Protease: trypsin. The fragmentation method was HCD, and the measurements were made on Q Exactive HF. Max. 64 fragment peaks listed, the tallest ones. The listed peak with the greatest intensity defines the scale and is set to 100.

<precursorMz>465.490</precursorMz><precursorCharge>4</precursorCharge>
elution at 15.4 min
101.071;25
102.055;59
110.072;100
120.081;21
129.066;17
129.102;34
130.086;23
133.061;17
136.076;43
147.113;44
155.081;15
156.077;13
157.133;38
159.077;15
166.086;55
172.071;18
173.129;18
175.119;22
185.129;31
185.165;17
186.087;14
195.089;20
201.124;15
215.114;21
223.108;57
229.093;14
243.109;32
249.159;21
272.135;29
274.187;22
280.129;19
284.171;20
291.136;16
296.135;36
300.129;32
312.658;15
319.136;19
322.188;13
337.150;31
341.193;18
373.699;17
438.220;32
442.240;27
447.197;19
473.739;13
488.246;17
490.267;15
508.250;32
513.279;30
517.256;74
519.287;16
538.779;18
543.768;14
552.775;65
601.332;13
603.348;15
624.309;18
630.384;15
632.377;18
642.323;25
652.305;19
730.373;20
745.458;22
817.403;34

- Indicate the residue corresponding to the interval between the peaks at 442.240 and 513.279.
  The spacing comes out at 71.039. That corresponds to alanine (A), residue mass 71.037.

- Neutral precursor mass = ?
  Evaluating 4 × (m/z − 1.00728) gives 1857.931 Da.

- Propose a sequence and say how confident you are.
  TGHISIHETGAIEATGHK [confident, 99%]

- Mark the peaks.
    102.06 imm(E)
  110.07 imm(H)
  129.10 y1-H2O
  130.09 y1-NH3
  147.11 y1
  159.08 b2
  284.17 y2
  296.14 b3
  312.66 y6-H2O++
  341.19 y3
  373.70 b7++
  438.22 b8++
  442.24 y4
  508.25 b10-H2O++
  513.28 y5
  517.26 b10++
  543.77 b11-H2O++
  552.78 b11++
  624.31 y6-H2O
  642.32 y6

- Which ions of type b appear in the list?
  b2, b3, b7, b8, b10 and b11.

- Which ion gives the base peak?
  m/z: 110.072 | Ion: imm(H) | Description: the immonium ion of histidine

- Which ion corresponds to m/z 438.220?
  The identity of the m/z 438.220 peak is b8++: the first 8 residues (TGHISIHE), charge 2+.

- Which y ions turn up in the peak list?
  y1, y2, y3, y4, y5 and y6.